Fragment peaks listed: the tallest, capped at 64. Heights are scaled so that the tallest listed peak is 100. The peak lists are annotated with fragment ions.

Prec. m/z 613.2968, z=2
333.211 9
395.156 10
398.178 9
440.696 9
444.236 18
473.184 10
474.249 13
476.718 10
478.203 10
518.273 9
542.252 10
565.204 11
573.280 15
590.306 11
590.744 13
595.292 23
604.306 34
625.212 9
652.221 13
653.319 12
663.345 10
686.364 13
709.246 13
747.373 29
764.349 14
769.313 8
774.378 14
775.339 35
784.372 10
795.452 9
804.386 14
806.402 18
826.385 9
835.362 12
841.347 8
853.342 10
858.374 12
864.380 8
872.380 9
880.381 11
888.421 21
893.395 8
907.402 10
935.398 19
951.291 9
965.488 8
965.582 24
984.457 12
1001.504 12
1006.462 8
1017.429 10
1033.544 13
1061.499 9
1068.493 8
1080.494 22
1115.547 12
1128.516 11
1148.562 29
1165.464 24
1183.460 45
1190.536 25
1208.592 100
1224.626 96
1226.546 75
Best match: no peptide assigned

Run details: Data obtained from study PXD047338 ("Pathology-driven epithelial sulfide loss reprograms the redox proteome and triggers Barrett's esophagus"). Taxon: Homo sapiens. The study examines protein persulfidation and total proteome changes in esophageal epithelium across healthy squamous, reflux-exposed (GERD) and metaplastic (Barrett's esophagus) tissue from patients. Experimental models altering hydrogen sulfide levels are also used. The sample: material: esophageal biopsy. Protein digestion was performed with trypsin. MS instrument: timsTOF Pro 2.